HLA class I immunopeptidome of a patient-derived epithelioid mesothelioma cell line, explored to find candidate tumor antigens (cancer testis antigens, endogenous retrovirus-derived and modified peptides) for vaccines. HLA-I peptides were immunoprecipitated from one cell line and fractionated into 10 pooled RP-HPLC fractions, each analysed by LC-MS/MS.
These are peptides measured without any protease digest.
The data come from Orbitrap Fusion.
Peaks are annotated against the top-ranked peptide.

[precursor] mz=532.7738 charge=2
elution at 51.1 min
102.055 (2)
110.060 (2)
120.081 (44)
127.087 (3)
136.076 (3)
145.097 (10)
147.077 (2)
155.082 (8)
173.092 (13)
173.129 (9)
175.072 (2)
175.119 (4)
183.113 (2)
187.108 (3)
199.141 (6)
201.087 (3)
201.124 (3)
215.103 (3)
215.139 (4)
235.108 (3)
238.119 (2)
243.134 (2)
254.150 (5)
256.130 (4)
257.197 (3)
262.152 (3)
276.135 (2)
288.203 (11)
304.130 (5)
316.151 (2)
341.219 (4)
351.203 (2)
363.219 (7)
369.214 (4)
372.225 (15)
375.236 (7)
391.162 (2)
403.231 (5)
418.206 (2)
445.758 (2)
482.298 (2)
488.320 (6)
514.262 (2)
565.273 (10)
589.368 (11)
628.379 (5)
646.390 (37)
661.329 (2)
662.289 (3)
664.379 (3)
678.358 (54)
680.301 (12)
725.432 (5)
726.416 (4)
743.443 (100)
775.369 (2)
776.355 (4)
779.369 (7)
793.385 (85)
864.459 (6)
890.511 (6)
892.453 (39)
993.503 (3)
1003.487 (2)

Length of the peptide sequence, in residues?
Residue count: 9.

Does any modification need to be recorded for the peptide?
No modifications to list.

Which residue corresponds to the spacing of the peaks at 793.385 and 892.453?
The separation is 99.068, consistent with valine (V) at residue mass 99.068.

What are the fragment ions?
288.203 (y2 +RL); 403.231 (y3 +D); 678.358 (y5 +FQ); 793.385 (y6 +D); 892.453 (y7 +V); 993.503 (y8 +T); 173.092 (b2 +AT); 514.262 (y4-NH3); 661.329 (y5-NH3); 775.369 (y6-H2O); 776.355 (y6-NH3); 155.082 (b2-H2O); 254.150 (b3-H2O); 145.097 (a2); 173.129 (int TV-CO); 183.113 (int TV-H2O); 187.108 (int VD-CO); 201.124 (int TV); 215.103 (int VD); 276.135 (int FQ); 316.151 (int TVD); 391.162 (int DFQ); 120.081 (imm(F))

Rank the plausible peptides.
ATVDFQDRL
Confidence in the match: 99%

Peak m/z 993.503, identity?
That peak, m/z 993.503, is y8: the last 8 residues (TVDFQDRL), charge 1+.

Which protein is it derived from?
Ankyrin repeat domain-containing protein 2 (ANKRD2, Q9GZV1), residues 205 to 213.

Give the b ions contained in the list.
b2.